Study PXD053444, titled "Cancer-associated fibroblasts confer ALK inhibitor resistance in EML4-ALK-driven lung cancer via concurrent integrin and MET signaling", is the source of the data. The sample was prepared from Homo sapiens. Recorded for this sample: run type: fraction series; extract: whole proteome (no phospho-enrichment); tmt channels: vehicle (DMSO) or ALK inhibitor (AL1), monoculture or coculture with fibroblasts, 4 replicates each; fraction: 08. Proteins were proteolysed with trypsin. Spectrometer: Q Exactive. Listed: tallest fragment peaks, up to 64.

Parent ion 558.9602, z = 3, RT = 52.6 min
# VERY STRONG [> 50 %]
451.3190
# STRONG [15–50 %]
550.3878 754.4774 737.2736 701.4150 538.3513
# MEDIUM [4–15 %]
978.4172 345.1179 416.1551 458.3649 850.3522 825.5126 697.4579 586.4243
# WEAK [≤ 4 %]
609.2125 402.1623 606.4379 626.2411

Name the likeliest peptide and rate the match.
1. YGDSGEQIAGFVK(tmtpro): near certain

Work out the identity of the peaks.
y1 (451.3190), y2 (550.3878), y4 (754.4774), b7 (737.2736), b10 (978.4172), b8 (850.3522), y5 (825.5126), y3 (697.4579), b6 (609.2125), int(SGEQ) (402.1623)

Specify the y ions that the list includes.
y1, y2, y3, y4 and y5.